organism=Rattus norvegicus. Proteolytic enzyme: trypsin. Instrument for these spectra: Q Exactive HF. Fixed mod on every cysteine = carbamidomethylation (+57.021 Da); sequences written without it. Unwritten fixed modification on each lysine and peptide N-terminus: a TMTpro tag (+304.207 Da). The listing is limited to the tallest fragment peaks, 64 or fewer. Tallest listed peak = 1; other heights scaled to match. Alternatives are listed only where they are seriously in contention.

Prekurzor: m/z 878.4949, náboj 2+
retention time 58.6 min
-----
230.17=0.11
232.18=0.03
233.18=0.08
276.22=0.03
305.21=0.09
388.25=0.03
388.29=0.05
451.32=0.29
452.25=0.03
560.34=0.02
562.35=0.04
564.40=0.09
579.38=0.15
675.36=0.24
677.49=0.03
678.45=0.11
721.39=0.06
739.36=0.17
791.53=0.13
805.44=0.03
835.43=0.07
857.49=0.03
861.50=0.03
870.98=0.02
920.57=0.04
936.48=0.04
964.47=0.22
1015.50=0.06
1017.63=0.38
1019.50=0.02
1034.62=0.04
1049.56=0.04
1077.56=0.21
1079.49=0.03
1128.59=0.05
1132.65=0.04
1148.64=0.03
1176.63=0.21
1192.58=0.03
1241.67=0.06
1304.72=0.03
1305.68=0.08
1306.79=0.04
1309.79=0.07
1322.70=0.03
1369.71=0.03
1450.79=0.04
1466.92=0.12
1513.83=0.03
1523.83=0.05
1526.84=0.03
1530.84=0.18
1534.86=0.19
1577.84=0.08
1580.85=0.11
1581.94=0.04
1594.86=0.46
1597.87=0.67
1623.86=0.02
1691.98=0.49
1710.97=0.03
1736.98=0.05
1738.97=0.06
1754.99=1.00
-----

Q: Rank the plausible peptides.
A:
#1 M[+15.9949]ATDPENIIK (secure, 99%)

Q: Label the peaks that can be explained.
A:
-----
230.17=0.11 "?"
232.18=0.03 "?"
233.18=0.08 "?"
276.22=0.03 "?"
305.21=0.09 "tag ion"
388.25=0.03 "?"
388.29=0.05 "?"
451.32=0.29 "y1"
452.25=0.03 "b1"
560.34=0.02 "b3-CH4SO"
562.35=0.04 "?"
564.40=0.09 "y2"
579.38=0.15 "?"
675.36=0.24 "b4-CH4SO"
677.49=0.03 "y3"
678.45=0.11 "?"
721.39=0.06 "?"
739.36=0.17 "b4"
791.53=0.13 "y4"
805.44=0.03 "?"
835.43=0.07 "?"
857.49=0.03 "?"
861.50=0.03 "?"
870.98=0.02 "?"
920.57=0.04 "y5"
936.48=0.04 "?"
964.47=0.22 "?"
1015.50=0.06 "b7-CH4SO"
1017.63=0.38 "y6"
1019.50=0.02 "?"
1034.62=0.04 "?"
1049.56=0.04 "?"
1077.56=0.21 "?"
1079.49=0.03 "b7"
1128.59=0.05 "b8-CH4SO"
1132.65=0.04 "y7"
1148.64=0.03 "?"
1176.63=0.21 "?"
1192.58=0.03 "b8"
1241.67=0.06 "b9-CH4SO"
1304.72=0.03 "?"
1305.68=0.08 "?"
1306.79=0.04 "?"
1309.79=0.07 "?"
1322.70=0.03 "?"
1369.71=0.03 "?"
1450.79=0.04 "?"
1466.92=0.12 "?"
1513.83=0.03 "?"
1523.83=0.05 "?"
1526.84=0.03 "?"
1530.84=0.18 "?"
1534.86=0.19 "?"
1577.84=0.08 "?"
1580.85=0.11 "?"
1581.94=0.04 "?"
1594.86=0.46 "?"
1597.87=0.67 "?"
1623.86=0.02 "?"
1691.98=0.49 "?"
1710.97=0.03 "?"
1736.98=0.05 "?"
1738.97=0.06 "?"
1754.99=1.00 "?"
-----